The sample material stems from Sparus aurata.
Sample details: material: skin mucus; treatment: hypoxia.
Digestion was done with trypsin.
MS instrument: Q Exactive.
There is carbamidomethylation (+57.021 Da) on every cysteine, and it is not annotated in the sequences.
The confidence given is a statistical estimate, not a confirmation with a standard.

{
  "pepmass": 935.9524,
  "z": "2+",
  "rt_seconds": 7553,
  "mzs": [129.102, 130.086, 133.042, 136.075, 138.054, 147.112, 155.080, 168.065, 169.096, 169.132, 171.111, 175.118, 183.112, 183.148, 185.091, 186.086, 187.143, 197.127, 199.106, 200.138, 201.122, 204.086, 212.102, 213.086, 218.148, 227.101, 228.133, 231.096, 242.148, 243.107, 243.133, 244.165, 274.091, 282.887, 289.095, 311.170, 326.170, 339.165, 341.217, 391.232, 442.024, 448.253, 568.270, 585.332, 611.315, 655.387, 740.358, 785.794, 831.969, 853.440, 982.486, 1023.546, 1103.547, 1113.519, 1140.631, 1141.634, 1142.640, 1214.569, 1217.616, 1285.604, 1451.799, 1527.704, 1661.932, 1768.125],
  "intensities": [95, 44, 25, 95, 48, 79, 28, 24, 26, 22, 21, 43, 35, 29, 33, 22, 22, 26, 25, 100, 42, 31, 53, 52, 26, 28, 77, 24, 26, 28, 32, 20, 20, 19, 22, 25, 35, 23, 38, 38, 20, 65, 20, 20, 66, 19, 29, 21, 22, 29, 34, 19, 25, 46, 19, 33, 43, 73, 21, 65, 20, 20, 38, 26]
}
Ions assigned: 147.112 -> y1; 391.232 -> y3; 448.253 -> y4; 611.315 -> y5; 740.358 -> y6; 853.440 -> y7; 982.486 -> y8; 1113.519 -> y9; 1214.569 -> y10; 1285.604 -> y11; 1527.704 -> y13; 231.096 -> b2; 129.102 -> y1-H2O; 130.086 -> y1-NH3; 213.086 -> b2-H2O; 326.170 -> b3-H2O; 568.270 -> b5-H2O; 136.075 -> immonium Y
Possible sequences:
1. ETLNQATMELEYGPFK (very high, 99%)
PTMs: none
Calculated monoisotopic mass: 1869.8819 Da
Error: +4.5 ppm
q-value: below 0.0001
Species: Sparus aurata
Residues whose order the peaks leave open: E1-T2, N4-Q5, P14-F15